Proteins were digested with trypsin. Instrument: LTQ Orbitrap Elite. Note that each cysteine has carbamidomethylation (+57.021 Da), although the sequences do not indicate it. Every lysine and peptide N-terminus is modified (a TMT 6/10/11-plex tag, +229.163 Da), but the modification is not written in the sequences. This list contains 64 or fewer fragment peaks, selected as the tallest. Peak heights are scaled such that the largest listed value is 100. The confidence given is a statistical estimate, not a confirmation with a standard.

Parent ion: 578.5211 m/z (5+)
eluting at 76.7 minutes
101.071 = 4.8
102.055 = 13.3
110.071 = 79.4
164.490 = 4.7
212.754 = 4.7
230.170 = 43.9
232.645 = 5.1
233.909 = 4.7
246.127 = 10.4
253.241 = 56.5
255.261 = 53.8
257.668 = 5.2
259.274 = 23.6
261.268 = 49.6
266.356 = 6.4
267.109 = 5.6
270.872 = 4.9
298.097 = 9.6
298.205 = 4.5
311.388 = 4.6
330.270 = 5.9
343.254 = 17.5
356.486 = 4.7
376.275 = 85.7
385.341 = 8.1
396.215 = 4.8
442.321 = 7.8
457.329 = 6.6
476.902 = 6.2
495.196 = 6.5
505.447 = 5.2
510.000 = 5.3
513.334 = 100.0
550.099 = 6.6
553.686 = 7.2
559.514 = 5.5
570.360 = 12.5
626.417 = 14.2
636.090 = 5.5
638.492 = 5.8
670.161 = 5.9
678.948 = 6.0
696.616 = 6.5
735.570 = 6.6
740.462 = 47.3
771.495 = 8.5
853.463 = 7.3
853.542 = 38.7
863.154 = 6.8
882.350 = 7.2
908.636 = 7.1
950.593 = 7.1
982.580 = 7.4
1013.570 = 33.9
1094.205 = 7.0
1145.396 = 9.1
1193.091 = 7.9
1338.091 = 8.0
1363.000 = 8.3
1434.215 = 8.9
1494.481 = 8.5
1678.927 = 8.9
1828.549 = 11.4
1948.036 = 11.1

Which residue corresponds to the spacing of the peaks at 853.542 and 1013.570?
A residue mass of 160.031, that of cysteine (C) with carbamidomethylation, matches the observed gap of 160.028.

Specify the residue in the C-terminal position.
Lysine [K].

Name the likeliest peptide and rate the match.
LVKEPNNQGGNEHCINIHK
Estimated probability: 0.99

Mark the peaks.
imm Q 101.071
imm E 102.055
imm H 110.071
intact tag 230.170
int(EH) 267.109
int(HC) 298.097
b1 343.254
y1 376.275
b2 442.321
int(VK) 457.329
y2 513.334
b6++ 570.360
y3 626.417
y4 740.462
y5 853.542
y6 1013.570